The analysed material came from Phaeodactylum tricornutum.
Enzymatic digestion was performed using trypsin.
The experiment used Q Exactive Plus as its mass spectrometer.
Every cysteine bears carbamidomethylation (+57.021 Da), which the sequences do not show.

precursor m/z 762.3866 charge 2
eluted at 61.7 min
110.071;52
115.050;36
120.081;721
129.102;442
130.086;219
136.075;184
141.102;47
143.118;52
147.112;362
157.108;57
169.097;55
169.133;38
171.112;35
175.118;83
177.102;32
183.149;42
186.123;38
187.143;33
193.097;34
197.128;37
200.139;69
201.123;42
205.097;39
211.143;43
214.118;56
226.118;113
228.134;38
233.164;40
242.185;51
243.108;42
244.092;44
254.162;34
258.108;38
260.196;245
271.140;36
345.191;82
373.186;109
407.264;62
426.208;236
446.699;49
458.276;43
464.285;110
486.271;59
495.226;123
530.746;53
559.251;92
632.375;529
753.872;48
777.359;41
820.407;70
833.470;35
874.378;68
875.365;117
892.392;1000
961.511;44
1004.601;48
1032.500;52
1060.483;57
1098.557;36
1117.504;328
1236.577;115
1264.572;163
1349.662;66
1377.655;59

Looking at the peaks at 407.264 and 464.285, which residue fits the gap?
The gap is 57.021, which matches glycine (G), residue mass 57.021.

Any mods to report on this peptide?
No, none.

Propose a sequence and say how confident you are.
RPGDFGFDPAGFLK (prob. 99%)

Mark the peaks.
120.081  F immonium
129.102  y1-H2O
130.086  y1-NH3
141.102  int PA-CO
147.112  y1
169.097  int PA
177.102  int FG-CO
205.097  int FG
226.118  int PAG
242.185  y2-H2O
254.162  b2
260.196  y2
373.186  int PAGF
407.264  y3
426.208  b4
446.699  b8++
464.285  y4
486.271  int PAGFL
495.226  b9++
530.746  b10++
559.251  b11++
632.375  y6
753.872  p-NH3++
777.359  b7
874.378  b8-H2O
875.365  b8-NH3
892.392  b8
1060.483  b10
1098.557  y10
1117.504  b11
1236.577  a12
1264.572  b12
1349.662  a13
1377.655  b13

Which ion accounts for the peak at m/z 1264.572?
For m/z 1264.572, the assignment is b12: the first 12 residues (RPGDFGFDPAGF), charge 1+.

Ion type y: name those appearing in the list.
y1, y2, y3, y4, y6 and y10.

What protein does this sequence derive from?
Protein fucoxanthin chlorophyll a/c protein (Lhcr4, B7FQE1), residues 160 to 173.